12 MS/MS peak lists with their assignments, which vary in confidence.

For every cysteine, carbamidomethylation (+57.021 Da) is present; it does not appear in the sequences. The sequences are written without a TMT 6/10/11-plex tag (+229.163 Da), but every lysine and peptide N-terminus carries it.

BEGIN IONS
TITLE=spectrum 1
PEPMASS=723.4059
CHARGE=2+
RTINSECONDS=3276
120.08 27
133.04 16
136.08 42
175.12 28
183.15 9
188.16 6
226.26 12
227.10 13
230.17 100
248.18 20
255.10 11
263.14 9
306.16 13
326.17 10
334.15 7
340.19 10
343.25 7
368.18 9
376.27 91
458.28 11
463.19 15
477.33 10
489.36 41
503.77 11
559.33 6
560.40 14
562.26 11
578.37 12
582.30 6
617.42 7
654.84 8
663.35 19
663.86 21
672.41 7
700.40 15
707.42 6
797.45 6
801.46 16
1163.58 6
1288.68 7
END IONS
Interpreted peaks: none made
Likeliest peptide: no peptide assigned

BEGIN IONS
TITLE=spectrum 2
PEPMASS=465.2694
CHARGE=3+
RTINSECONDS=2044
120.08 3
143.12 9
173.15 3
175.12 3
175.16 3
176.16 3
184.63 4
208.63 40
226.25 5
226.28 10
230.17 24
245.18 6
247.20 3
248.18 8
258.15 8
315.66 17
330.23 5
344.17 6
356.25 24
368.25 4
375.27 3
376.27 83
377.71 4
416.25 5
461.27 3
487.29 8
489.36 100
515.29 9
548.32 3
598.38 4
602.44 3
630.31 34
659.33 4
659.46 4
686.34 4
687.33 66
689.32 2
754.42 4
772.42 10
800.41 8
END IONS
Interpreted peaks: 376.27 y1 +K | 489.36 y2 +L | 245.18 y2²⁺ | 230.17 cleaved tag
Likeliest peptide: WATMADLK
Posterior probability: 0.55

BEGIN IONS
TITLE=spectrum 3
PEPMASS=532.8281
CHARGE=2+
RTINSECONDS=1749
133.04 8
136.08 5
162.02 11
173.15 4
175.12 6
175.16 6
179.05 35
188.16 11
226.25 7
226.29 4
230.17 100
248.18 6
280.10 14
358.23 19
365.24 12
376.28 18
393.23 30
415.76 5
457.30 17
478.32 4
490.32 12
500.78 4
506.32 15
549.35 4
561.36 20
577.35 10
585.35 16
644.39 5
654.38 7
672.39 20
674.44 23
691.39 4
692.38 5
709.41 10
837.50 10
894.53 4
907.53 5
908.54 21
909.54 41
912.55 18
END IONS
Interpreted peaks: none made
Likeliest peptide: unknown

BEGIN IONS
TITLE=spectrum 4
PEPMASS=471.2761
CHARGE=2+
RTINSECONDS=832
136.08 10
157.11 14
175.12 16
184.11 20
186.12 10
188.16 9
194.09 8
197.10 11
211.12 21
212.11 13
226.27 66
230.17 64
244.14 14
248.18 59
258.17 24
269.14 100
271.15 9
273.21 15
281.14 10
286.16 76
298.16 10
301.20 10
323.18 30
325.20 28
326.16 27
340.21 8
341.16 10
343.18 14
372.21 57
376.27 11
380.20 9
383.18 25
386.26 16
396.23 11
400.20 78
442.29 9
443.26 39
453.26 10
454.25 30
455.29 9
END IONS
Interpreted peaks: none made
Likeliest peptide: no confident match

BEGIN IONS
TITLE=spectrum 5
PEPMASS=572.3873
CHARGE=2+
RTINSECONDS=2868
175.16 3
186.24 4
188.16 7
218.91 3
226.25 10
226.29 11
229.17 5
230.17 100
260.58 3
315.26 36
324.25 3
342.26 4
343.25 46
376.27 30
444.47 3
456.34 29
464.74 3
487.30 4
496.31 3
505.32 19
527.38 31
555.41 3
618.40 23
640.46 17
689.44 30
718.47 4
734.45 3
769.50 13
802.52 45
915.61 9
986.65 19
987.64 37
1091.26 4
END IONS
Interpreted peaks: none made
Likeliest peptide: none found

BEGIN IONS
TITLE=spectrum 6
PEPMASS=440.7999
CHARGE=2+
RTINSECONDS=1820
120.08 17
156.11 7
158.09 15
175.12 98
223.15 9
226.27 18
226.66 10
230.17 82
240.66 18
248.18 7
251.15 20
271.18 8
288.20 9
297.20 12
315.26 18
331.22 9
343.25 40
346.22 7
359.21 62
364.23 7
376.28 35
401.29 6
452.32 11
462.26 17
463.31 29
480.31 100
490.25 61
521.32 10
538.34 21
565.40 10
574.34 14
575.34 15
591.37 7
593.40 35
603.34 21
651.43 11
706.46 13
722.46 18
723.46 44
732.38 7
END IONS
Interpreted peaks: none made
Likeliest peptide: not identified

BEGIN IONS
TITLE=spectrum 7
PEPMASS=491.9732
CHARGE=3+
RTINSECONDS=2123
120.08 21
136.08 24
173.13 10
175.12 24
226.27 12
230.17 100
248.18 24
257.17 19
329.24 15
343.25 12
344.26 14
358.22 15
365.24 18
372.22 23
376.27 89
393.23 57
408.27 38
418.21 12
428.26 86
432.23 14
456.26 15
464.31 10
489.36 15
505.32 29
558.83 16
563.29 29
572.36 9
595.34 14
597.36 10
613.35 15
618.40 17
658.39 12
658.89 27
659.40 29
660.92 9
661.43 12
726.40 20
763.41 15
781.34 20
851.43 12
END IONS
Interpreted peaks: 376.27 y1 +K | 505.32 y2 +E | 618.40 y3 +L | 372.22 b4²⁺ | 597.36 b3-NH3 | 726.40 b4-NH3 | 230.17 cleaved tag
Likeliest peptide: ERVELLEK
Posterior probability: 0.70

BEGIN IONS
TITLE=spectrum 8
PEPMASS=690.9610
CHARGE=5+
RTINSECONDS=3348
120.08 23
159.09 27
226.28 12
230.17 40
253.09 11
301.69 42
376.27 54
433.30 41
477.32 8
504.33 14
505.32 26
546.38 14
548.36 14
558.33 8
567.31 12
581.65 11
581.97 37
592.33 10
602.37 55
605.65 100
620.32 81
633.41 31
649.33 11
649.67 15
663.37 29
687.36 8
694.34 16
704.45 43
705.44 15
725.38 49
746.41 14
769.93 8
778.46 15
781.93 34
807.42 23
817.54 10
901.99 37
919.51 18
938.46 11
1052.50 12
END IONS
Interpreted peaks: none made
Likeliest peptide: not identified

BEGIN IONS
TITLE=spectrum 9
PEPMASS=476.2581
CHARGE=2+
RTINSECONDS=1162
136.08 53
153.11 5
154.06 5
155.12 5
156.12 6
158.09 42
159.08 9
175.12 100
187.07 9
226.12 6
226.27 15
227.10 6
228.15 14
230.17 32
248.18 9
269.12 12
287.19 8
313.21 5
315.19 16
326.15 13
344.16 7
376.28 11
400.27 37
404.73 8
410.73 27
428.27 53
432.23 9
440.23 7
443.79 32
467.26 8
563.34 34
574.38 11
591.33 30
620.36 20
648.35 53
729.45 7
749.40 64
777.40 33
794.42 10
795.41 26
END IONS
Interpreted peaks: none made
Likeliest peptide: no reliable match

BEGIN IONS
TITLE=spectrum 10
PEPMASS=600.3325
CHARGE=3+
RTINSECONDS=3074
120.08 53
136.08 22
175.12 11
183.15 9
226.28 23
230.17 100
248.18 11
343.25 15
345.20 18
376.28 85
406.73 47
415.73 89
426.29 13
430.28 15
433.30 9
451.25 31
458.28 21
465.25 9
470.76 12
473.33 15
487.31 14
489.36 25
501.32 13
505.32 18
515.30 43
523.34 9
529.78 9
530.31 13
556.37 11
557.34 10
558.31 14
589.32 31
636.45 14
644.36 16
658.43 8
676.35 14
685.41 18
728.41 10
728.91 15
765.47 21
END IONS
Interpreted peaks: none made
Likeliest peptide: unknown

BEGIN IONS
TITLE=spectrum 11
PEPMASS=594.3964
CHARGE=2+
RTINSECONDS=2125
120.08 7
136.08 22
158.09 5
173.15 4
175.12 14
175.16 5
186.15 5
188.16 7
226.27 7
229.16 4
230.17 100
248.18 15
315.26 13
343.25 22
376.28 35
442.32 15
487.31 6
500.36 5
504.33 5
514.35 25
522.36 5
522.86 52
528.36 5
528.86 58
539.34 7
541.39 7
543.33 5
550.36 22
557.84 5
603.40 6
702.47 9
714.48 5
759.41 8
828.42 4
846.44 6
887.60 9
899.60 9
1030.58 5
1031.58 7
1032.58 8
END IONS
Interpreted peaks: none made
Likeliest peptide: no reliable match

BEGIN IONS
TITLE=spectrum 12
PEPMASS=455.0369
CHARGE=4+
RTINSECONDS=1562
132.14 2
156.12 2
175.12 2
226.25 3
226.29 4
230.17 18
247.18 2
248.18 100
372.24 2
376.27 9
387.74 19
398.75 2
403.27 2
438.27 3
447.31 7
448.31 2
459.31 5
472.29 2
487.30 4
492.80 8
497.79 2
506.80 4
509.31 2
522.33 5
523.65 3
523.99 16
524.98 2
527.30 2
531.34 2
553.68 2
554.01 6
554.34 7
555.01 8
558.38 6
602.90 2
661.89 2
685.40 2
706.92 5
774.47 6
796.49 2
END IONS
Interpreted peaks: none made
Likeliest peptide: unknown

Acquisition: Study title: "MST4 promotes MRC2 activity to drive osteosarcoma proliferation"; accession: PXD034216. Material from Homo sapiens was analysed. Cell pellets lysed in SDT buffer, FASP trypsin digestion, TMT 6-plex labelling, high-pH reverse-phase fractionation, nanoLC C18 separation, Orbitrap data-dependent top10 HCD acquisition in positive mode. The digest was prepared with trypsin. Measured on Orbitrap Fusion (HCD).